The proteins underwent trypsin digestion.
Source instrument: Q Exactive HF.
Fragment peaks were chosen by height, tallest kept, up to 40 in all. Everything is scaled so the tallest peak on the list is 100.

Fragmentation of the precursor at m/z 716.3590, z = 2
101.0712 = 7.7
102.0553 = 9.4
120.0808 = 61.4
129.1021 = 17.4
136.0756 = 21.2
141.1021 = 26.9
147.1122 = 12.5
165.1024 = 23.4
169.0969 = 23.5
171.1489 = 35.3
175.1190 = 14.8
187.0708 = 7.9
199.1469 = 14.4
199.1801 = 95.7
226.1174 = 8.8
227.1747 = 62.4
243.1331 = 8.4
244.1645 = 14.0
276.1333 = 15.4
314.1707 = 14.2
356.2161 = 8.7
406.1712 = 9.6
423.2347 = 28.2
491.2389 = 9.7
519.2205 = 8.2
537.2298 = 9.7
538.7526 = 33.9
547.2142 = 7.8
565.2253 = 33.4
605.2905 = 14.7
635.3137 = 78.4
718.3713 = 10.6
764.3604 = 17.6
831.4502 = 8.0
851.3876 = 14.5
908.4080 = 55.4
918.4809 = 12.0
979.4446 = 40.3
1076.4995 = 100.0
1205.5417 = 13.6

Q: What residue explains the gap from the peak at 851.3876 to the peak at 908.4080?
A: Delta = 57.0204; match: glycine (G) (residue mass 57.0215).

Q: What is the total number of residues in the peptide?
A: Residues: 13.

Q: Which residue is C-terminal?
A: Arginine [R].

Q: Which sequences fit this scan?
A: LLEPAGSEPDFTR, probability 99%

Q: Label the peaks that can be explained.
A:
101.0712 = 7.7 unknown
102.0553 = 9.4 Imm-E
120.0808 = 61.4 Imm-F
129.1021 = 17.4 unknown
136.0756 = 21.2 unknown
141.1021 = 26.9 PA-CO internal
147.1122 = 12.5 unknown
165.1024 = 23.4 unknown
169.0969 = 23.5 PA internal
171.1489 = 35.3 unknown
175.1190 = 14.8 y1
187.0708 = 7.9 unknown
199.1469 = 14.4 unknown
199.1801 = 95.7 a2
226.1174 = 8.8 PAG internal
227.1747 = 62.4 b2
243.1331 = 8.4 LE internal
244.1645 = 14.0 unknown
276.1333 = 15.4 unknown
314.1707 = 14.2 unknown
356.2161 = 8.7 b3
406.1712 = 9.6 unknown
423.2347 = 28.2 y3
491.2389 = 9.7 unknown
519.2205 = 8.2 unknown
537.2298 = 9.7 unknown
538.7526 = 33.9 y10 2+
547.2142 = 7.8 unknown
565.2253 = 33.4 unknown
605.2905 = 14.7 unknown
635.3137 = 78.4 y5
718.3713 = 10.6 unknown
764.3604 = 17.6 y6
831.4502 = 8.0 unknown
851.3876 = 14.5 y7
908.4080 = 55.4 y8
918.4809 = 12.0 unknown
979.4446 = 40.3 y9
1076.4995 = 100.0 y10
1205.5417 = 13.6 y11

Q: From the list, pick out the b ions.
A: b2 and b3.

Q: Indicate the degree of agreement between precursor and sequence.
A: Using the theoretical m/z of 716.3594, one obtains an error of -0.5 ppm.